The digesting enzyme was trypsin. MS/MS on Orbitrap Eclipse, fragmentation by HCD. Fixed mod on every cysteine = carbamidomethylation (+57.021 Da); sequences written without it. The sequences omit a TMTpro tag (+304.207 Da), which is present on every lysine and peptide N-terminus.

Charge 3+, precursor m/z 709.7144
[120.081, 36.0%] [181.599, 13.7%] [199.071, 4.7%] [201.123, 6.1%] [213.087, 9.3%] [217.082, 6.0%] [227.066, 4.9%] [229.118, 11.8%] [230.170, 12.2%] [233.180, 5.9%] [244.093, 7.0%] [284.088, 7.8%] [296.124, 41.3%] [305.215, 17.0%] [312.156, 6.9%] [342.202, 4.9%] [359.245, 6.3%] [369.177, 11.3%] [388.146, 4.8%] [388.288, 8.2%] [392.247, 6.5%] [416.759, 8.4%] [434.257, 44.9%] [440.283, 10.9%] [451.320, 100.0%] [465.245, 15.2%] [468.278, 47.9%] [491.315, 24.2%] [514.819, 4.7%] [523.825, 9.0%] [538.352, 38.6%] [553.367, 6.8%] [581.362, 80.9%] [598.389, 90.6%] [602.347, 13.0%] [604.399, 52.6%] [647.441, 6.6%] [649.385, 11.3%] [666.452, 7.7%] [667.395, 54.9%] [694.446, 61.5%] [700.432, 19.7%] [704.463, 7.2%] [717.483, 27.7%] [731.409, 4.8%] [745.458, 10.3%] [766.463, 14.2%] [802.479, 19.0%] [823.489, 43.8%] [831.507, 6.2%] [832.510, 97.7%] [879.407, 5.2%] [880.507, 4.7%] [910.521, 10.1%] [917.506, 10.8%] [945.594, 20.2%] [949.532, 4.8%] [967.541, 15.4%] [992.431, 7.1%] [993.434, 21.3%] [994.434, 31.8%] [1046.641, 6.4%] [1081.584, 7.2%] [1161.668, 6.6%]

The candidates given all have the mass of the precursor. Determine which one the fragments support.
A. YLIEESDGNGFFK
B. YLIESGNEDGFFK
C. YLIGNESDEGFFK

B fits best.

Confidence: very strong
Fragment matches: y1 at 451.32, y2 at 598.39, b2 at 581.36, b3 at 694.45, b1 at 468.28, b4 at 823.49, imm. F at 120.08, y4 at 802.48, intact tag at 305.22, b6 at 967.54, a1 at 440.28, y5 at 917.51, y3 at 745.46, b5 at 910.52, a3 at 666.45, b7 at 1081.58, internal NE at 244.09, a2 at 553.37, internal ES at 217.08, internal ESGN at 388.15, b6-H2O at 949.53, internal ES-H2O at 199.07